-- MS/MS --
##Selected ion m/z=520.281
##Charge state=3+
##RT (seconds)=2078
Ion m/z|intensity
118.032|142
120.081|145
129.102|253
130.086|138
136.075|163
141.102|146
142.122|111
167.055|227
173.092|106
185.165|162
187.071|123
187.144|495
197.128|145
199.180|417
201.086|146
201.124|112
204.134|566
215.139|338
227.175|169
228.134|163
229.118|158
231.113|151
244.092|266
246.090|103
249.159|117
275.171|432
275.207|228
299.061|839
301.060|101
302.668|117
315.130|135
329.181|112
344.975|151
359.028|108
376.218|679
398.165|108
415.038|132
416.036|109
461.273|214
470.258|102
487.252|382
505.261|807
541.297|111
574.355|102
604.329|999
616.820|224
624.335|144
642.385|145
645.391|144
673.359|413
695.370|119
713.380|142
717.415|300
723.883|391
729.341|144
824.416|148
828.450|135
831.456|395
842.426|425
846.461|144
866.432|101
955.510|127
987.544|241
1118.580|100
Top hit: unidentified
Measured neutral mass: 1557.821 Da

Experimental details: The sample: method: data-dependent acquisition. Digestion was done with trypsin. Which fragmentation method? HCD.